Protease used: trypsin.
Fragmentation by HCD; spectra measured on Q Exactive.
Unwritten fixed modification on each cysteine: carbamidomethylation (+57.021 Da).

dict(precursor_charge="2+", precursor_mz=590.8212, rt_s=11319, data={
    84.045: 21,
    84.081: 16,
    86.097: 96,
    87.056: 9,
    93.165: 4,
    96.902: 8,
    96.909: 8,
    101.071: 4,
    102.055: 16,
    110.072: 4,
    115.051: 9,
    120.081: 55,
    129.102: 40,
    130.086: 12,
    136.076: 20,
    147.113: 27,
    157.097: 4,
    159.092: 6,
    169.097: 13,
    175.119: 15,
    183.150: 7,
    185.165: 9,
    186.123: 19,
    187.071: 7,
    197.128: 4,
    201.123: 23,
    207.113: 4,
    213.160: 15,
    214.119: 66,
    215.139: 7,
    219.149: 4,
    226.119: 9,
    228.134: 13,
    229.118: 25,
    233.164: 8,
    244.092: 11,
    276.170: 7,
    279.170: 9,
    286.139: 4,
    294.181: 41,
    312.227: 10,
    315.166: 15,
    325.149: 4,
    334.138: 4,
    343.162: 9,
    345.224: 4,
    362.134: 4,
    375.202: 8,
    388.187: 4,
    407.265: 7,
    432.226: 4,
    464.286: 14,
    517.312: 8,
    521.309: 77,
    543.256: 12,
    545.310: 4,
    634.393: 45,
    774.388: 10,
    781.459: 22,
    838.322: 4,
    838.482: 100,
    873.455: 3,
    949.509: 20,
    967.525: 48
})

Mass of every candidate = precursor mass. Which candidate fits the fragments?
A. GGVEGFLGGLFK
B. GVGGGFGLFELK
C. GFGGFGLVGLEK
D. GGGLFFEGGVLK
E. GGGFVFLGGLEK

A: GGVEGFLGGLFK. b and y ions with a match: 12 for A, 4 for B, 1 for C, 3 for D and 2 for E.

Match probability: 0.99
Peak identities:
ion	m/z
y(1) +K	147.11
y(2) +F	294.18
y(3) +L	407.27
y(4) +G	464.29
y(5) +G	521.31
y(6) +L	634.39
y(7) +F	781.46
y(8) +G	838.48
y(9) +E	967.53
b(2) +GG	115.05
b(3) +V	214.12
b(4) +E	343.16
y(1)-H2O	129.10
y(1)-NH3	130.09
y(2)-H2O	276.17
y(9)-H2O	949.51
b(4)-H2O	325.15
a(2)	87.06
a(3)	186.12
a(4)	315.17
int. GV	157.10
int. EG	187.07
int. VE-CO	201.12
int. LGG	228.13
int. VE	229.12
int. GVE	286.14
int. EGF	334.14
int. GFLG	375.20
imm(E-H2O)	84.05
imm(K-NH3)	84.08
imm(L/I)	86.10
imm(E)	102.06
imm(F)	120.08